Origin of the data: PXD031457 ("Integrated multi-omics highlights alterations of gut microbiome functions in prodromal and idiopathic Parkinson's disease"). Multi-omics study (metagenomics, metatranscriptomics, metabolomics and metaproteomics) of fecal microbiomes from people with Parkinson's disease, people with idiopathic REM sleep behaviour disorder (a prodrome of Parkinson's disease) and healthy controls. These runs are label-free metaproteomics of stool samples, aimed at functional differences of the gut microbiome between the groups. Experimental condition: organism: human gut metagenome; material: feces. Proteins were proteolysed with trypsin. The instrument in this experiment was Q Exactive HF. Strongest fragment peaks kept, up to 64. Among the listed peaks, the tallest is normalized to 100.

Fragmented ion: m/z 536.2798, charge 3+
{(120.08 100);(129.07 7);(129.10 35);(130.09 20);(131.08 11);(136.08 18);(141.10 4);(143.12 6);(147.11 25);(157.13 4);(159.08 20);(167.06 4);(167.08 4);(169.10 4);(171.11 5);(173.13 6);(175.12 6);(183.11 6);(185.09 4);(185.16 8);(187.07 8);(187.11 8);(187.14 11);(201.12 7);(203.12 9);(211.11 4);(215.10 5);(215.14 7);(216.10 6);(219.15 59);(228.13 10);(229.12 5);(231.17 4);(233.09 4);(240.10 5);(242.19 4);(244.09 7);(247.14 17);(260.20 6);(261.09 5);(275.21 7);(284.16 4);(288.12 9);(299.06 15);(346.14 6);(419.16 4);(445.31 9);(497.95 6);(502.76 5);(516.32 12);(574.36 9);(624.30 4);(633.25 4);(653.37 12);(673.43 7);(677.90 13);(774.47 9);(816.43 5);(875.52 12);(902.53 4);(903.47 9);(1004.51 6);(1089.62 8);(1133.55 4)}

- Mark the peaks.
  imm F (120.08); internal GA (129.07); y1-18 (129.10); y1-17 (130.09); imm Y (136.08); y1 (147.11); internal NE-28 (216.10); a2 (219.15); internal LN (228.13); y2-18 (242.19); internal NE (244.09); b2 (247.14); y2 (260.20); y10^2+ (502.76); y6 (516.32); y12^2+ (624.30); y7 (653.37); y8 (816.43); y9 (903.47); y10 (1004.51); y11 (1133.55)

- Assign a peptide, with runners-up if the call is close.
  FVLNETSYHGAGAIK
P(correct): 0.99

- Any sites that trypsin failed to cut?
  Missed cleavages: none.